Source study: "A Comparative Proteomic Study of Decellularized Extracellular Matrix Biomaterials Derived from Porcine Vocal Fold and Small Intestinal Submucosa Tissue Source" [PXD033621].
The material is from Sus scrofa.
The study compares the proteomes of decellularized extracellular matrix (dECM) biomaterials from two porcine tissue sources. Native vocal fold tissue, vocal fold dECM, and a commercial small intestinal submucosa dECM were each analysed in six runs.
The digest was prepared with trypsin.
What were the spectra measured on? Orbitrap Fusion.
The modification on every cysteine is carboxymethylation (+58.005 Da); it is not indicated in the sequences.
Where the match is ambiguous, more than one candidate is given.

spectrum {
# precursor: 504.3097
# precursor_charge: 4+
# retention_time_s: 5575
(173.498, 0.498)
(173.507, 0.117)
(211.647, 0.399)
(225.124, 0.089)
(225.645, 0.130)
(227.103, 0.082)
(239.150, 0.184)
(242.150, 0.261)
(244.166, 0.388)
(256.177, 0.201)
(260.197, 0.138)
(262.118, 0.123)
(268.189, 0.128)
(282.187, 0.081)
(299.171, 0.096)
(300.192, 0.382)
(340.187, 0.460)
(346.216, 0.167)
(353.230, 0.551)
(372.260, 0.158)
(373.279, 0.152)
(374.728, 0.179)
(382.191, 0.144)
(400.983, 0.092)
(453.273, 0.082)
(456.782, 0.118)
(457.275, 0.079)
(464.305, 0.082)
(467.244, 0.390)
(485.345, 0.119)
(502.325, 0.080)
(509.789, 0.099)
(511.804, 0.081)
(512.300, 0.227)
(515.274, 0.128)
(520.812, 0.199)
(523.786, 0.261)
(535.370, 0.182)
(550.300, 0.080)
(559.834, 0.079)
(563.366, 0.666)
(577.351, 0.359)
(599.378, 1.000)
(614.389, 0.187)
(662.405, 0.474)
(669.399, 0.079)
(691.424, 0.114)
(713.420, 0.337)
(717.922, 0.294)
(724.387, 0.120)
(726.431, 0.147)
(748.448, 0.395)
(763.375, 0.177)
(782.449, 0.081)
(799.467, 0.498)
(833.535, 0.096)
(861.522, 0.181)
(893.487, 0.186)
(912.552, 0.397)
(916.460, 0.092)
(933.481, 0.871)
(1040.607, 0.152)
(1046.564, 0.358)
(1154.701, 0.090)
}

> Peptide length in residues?
The peptide has 18 residues.

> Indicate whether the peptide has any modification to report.
Modifications to report: none.

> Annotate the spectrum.
| m/z | ion |
|---|---|
| 225.645 | b(4)++ |
| 239.150 | b(2)-NH3 |
| 242.150 | int(LQ) |
| 244.166 | y(2) |
| 256.177 | b(2) |
| 282.187 | b(5)++ |
| 299.171 | int(LQG) |
| 346.216 | b(6)++ |
| 353.230 | b(3) |
| 372.260 | y(3) |
| 374.728 | b(7)++ |
| 456.782 | y(8)++ |
| 485.345 | y(4) |
| 511.804 | y(9)-H2O++ |
| 512.300 | y(9)-NH3++ |
| 520.812 | y(9)++ |
| 535.370 | a(5) |
| 563.366 | b(5) |
| 577.351 | y(10)++ |
| 599.378 | b(11)-H2O++ |
| 614.389 | y(5) |
| 662.405 | y(12)++ |
| 691.424 | b(6) |
| 717.922 | y(13)-NH3++ |
| 726.431 | y(13)++ |
| 748.448 | b(7) |
| 782.449 | y(7)-NH3 |
| 799.467 | y(7) |
| 833.535 | a(8) |
| 861.522 | b(8) |
| 912.552 | y(8) |
| 1040.607 | y(9) |

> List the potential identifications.
VRPPLQGILQLGQELKPK, probability 0.99

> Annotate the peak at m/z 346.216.
That's b(6)++ at m/z 346.216, in other words the first 6 residues (VRPPLQ), charge 2+.

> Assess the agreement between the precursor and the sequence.
Theoretical m/z 504.3097; mass error -0.1 ppm.